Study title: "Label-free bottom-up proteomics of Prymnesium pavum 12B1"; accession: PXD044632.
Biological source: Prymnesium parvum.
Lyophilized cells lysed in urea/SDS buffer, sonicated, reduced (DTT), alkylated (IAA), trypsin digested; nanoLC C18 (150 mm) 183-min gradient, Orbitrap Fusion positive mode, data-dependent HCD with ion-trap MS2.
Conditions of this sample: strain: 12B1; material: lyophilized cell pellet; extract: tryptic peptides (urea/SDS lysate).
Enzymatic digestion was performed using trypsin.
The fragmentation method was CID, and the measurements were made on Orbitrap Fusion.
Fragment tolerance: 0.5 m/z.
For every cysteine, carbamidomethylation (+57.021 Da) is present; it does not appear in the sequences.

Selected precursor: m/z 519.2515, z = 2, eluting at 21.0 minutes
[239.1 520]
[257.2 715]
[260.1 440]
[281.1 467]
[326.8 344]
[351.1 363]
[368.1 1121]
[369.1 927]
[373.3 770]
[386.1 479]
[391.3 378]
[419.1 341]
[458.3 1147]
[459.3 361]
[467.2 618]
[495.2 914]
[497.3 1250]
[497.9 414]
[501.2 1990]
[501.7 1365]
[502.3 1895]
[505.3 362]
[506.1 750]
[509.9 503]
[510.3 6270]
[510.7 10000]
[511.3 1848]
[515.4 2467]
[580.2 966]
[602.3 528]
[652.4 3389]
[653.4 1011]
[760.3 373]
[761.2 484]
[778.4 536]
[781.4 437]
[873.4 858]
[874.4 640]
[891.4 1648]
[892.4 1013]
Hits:
  (+27.99)-NNEHGPTLK (high, 85%)
  none of these (very low, 15%)
Modified residues: formylation on the N-terminus | Error: -5.1 ppm | Intensity explained: 63% | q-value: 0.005 | From protein: GST N-terminal domain-containing protein (AB1Y20_001968, A0AB34J7R3)
Assigned peaks: 260.1 y2, 458.3 y4, 515.4 y5, 652.4 y6, 326.8 y6^2, 781.4 y7, 391.3 y7^2, 257.2 b2, 386.1 b3, 580.2 b5, 778.4 b7, 891.4 b8, 497.3 y5-H2O, 239.1 b2-H2O, 368.1 b3-H2O, 505.3 b4-H2O, 506.1 b4-NH3, 760.3 b7-H2O, 761.2 b7-NH3, 873.4 b8-H2O, 495.2 a4, 510.7 prec-H2O^2, 459.3 y4 13C, 653.4 y6 13C, 892.4 b8 13C